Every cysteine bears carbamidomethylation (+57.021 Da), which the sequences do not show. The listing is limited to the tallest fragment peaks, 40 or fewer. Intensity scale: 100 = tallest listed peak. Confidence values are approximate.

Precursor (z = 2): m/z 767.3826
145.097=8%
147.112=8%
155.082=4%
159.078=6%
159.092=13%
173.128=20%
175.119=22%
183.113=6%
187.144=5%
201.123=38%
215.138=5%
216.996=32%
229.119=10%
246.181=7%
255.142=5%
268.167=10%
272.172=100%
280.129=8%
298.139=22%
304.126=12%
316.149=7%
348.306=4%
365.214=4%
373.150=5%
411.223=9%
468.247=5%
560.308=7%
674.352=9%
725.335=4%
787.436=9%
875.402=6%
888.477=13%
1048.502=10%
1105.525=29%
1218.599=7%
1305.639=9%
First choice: EVSLGCTLNGQEVK (confidence 99%)
PTMs: only the fixed ones
Formula: C63H108N18O24S
Calculated mass: 1532.7505 Da
Precursor mass error: +0.1 ppm
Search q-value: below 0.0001
Source protein: Beta-2-syntrophin (SNTB2, F6QN89)
Protein's organism: Bos taurus
Neutral mass: 1532.751 Da
Peak assignments:
| m/z | ion |
|---|---|
| 201.123 | a2 |
| 1105.525 | y10 |
| 298.139 | b3-H2O |
| 888.477 | y8 |
| 229.119 | b2 |
| 1048.502 | y9 |
| 787.436 | y7 |
| 1305.639 | y12 |
| 411.223 | b4-H2O |
| 674.352 | y6 |
| 147.112 | y1 |
| 316.149 | b3 |
| 560.308 | y5 |
| 246.181 | y2 |
| 1218.599 | y11 |
| 187.144 | int TL-CO |
| 215.138 | int TL |
| 468.247 | b5-H2O |

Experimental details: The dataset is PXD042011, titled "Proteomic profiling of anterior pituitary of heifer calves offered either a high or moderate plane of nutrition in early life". Sample origin: Bos taurus. Recorded for this sample: material: anterior pituitary; time: 21 weeks of age. Proteolysis: trypsin. The spectra come from Q Exactive HF, and fragmentation was by HCD.